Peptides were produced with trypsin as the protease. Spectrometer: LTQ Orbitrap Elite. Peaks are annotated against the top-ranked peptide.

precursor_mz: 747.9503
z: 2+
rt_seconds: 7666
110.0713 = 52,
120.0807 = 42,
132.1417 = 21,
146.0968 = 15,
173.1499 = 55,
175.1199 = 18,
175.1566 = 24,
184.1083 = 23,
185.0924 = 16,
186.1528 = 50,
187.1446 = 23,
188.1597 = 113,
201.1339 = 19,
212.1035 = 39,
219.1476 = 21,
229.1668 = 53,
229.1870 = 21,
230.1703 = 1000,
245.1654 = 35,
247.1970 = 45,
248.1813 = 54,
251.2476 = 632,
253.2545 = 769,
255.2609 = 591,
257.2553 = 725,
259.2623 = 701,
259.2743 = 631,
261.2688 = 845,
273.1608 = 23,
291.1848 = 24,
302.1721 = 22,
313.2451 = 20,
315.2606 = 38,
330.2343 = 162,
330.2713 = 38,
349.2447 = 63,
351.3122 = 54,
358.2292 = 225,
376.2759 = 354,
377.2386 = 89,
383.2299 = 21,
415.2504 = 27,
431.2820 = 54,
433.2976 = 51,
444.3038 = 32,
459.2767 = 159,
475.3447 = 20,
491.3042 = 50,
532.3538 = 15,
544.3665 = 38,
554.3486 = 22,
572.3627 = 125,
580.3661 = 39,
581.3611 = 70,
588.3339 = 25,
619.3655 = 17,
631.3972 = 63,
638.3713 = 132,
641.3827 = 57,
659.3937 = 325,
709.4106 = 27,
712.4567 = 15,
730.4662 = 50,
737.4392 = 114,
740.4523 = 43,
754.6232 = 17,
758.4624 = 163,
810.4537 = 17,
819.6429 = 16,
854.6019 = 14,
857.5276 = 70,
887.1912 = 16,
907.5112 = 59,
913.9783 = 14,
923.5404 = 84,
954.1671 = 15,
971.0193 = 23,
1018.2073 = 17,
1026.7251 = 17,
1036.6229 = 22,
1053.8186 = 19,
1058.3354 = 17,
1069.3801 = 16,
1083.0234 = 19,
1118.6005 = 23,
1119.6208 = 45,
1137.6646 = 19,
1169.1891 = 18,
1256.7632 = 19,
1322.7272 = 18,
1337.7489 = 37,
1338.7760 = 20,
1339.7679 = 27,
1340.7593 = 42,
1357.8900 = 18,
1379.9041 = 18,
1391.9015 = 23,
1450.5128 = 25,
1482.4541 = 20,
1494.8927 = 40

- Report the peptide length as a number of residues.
  Its length is 9 residues.

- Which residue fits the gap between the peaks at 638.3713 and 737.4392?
  The residue mass of valine (V) is 99.0684, which matches the gap of 99.0679.

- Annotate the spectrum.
  y1 +K[TMT6plex] = 376.2759, y2 +D = 491.3042, y3 +F = 638.3713, y4 +V = 737.4392, y6 +SV = 923.5404, y7 +L = 1036.6229, y8 +T = 1137.6646, b1 +[TMT6plex]-Q = 358.2292, b2 +T = 459.2767, b3 +L = 572.3627, b4 +S = 659.3937, b5 +V = 758.4624, b6 +V = 857.5276, b8 +FD = 1119.6208, b3-H2O = 554.3486, b4-H2O = 641.3827, b5-H2O = 740.4523, a1 = 330.2343, a2 = 431.2820, a3 = 544.3665, a4 = 631.3972, a5 = 730.4662, parent = 1494.8927, int. TLS = 302.1721, immonium F = 120.0807, cleaved tag = 230.1703

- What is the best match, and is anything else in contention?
  [TMT6plex]-QTLSVVFDK[TMT6plex] - 99%

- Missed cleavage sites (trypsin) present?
  None present.